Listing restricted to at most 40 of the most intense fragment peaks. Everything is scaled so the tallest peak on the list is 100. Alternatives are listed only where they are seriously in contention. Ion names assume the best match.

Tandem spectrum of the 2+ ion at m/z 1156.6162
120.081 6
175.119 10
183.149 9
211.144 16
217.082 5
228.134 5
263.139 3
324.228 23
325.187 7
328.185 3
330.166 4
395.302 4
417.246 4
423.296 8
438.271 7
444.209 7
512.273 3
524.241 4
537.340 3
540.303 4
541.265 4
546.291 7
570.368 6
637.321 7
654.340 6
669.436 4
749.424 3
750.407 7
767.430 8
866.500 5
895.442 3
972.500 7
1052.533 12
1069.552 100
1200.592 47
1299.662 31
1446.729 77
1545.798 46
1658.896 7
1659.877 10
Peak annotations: 175.119 is y1 +R; 417.246 is y3 +LE; 546.291 is y4 +E; 972.500 is y8; 1069.552 is y9 +P; 1200.592 is y10 +M; 1299.662 is y11 +V; 1446.729 is y12 +F; 1545.798 is y13 +V; 1658.896 is y14 +L; 217.082 is b2 +TD; 330.166 is b3 +L; 444.209 is b4 +N; 541.265 is b5 +P; 654.340 is b6 +L; 767.430 is b7 +L; 866.500 is b8 +V; 1052.533 is y9-NH3; 637.321 is b6-NH3; 749.424 is b7-H2O; 750.407 is b7-NH3; 183.149 is PL-CO internal; 211.144 is PL internal; 228.134 is LN internal; 324.228 is PLL internal; 325.187 is LNP internal; 423.296 is PLLV internal; 438.271 is LNPL internal; 570.368 is PLLVF internal; 669.436 is PLLVFV internal; 120.081 is F immonium
ID: TDLNPLLVFVMPPSIEELER
Reliability: almost certain
Could also be: none close
Modified residues: none
Elemental formula: C105H170N24O32S
Error: +1.9 ppm
Share of listed intensity explained: 93%
Precursor neutral mass: 2311.218 Da
Residues whose order the peaks leave open: T1-D2, P13-E16, L18-E19

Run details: Species in the dataset: Spodoptera frugiperda and Trichoplusia ni. Recorded for this sample: strain: Sf21; material: cells; extract: tryptic peptides, high pH reversed-phase prefractionated; method: MaxQuant Andromeda peak list, HCD FTMS. Peptides were produced with trypsin as the protease. Processing: isotope clusters collapsed and converted to charge 1; other peaks left as measured.